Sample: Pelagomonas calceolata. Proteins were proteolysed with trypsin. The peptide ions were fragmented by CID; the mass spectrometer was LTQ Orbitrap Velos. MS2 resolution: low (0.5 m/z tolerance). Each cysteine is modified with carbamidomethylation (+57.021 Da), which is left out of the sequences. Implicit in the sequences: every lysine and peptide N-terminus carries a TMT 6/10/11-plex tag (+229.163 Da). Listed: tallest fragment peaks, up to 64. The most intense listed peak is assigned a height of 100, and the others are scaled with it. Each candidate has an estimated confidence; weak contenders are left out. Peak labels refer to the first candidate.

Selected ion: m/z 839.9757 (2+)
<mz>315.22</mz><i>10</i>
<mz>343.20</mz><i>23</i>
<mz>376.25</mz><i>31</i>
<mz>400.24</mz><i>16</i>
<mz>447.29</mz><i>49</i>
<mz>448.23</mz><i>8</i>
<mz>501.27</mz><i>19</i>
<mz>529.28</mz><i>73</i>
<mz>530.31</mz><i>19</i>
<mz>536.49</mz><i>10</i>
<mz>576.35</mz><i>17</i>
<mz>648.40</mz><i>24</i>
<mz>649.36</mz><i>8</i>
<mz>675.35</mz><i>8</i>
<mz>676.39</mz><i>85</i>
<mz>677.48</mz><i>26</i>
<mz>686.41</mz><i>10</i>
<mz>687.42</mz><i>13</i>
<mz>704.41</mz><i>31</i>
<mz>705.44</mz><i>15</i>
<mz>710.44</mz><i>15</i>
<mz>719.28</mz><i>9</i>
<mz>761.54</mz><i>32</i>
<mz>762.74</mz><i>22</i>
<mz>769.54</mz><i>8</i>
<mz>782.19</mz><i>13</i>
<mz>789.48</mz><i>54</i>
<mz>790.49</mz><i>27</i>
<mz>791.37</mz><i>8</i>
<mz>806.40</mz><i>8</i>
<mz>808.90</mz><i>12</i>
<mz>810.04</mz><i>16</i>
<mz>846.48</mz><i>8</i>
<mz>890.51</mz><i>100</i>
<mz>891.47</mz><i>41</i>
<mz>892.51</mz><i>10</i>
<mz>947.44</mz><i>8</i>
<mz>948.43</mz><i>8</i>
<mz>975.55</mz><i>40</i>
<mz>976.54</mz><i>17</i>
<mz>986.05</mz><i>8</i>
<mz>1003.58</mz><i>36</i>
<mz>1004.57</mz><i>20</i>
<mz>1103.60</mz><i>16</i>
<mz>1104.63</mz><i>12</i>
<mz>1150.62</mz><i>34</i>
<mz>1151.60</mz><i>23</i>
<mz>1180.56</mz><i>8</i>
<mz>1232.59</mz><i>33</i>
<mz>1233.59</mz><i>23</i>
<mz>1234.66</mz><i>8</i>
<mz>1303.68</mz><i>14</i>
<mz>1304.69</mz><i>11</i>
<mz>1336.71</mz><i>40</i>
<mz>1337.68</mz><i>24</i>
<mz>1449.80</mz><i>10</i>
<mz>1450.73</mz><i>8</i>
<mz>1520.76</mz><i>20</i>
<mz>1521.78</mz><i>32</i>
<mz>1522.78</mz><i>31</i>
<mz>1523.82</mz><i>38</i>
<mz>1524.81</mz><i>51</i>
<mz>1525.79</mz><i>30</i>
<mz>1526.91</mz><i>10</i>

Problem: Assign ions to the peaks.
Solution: 315.22 -> a1, 343.20 -> b1, 376.25 -> y1, 400.24 -> b2, 447.29 -> y2, 448.23 -> y2 13C, 501.27 -> a3, 529.28 -> b3, 530.31 -> b3 13C, 576.35 -> y3, 648.40 -> a4, 676.39 -> b4, 677.48 -> b4 13C, 686.41 -> y4-H2O, 687.42 -> y4-NH3, 704.41 -> y4, 705.44 -> y4 13C, 789.48 -> b5, 790.49 -> b5 13C, 846.48 -> b6, 890.51 -> y6, 891.47 -> y6 13C, 975.55 -> b7, 976.54 -> b7 13C, 1003.58 -> y7, 1004.57 -> y7 13C, 1103.60 -> b8, 1104.63 -> b8 13C, 1150.62 -> y8, 1151.60 -> y8 13C, 1232.59 -> b9, 1233.59 -> b9 13C, 1303.68 -> b10, 1304.69 -> b10 13C, 1336.71 -> y10, 1337.68 -> y10 13C

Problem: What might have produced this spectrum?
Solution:
1. LGEFIGEQEAK	near certain, 99%

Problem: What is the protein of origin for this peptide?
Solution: Thioredoxin domain-containing protein (PECAL_3P21060, A0A8J2WY28), residues 150 to 160.

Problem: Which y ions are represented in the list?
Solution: y1, y2, y3, y4, y6, y7, y8 and y10.